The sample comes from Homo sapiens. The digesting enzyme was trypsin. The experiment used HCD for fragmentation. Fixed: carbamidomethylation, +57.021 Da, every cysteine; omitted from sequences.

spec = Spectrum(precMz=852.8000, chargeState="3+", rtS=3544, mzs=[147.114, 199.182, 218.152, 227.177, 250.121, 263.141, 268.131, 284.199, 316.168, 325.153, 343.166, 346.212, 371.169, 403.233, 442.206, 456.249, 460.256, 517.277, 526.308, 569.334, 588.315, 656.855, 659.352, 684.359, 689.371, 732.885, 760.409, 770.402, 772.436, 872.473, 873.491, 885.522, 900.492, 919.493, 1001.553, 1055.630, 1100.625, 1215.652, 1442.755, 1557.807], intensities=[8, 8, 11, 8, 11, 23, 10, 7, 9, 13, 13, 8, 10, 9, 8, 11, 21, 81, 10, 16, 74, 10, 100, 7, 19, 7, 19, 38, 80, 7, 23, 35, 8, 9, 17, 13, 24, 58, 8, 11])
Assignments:
147.114	y_1
199.182	internal LL-CO
218.152	y_2
227.177	internal LL
284.199	internal GLL
316.168	b_3
343.166	internal QVD
346.212	y_4
403.233	y_5
456.249	internal LQVD
460.256	y_6
517.277	y_7
526.308	b_5
569.334	internal PSTGLL
588.315	y_8
659.352	y_9
689.371	b_6
760.409	b_7
772.436	y_10
873.491	b_8
885.522	y_11
1001.553	b_9
1055.630	y_13
1100.625	b_10
1215.652	b_11
1557.807	b_15
Best hit: APFPLYALQVDPSTGLLIAAGGGGAAK isolated at M+1 (prob. 0.90)
Theoretical neutral mass: 2554.3795 Da | Backbone bonds with an ion: 20 of 26 | Measured neutral mass: 2555.378 Da (M+1 peak) | Stretches of unproven order: A1-F3, P4-L5, P12-T14, G24-A25